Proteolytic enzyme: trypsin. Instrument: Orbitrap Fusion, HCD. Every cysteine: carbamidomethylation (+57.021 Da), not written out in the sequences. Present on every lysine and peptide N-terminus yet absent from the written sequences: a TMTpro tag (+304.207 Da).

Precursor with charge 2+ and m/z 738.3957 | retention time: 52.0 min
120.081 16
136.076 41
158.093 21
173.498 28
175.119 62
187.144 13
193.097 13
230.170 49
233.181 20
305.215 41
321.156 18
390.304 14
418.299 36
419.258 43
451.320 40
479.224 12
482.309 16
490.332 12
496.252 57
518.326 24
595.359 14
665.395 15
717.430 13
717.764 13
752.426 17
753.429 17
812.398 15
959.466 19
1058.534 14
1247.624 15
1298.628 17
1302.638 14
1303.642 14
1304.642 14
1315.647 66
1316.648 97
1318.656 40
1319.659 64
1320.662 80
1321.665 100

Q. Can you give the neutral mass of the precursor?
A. 1474.777 Da, from (m/z − 1.00728) × 2.

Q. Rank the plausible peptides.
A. {"NVFSVETGYR": "almost certain"}

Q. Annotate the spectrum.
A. y(1) (175.119); y(4) (496.252); b(1) (419.258); imm(Y) (136.076); intact tag (305.215); b(2) (518.326); y(1)-NH3 (158.093); y(2)-NH3 (321.156); b(4) (752.426); imm(F) (120.081); b(3) (665.395); a(2) (490.332); y(4)-NH3 (479.224)

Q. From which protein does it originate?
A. Polyglutamylase complex subunit TTLL1 (Ttll1, Q5PPI9), residues 46 to 55; the same sequence is also encoded elsewhere (other genes: 1).

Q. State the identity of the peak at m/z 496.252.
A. The m/z 496.252 peak is y(4), meaning the last 4 residues (TGYR), charge 1+.

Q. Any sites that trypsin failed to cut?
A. No.

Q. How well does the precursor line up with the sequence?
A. The expected m/z is 738.3943, making the error +1.9 ppm.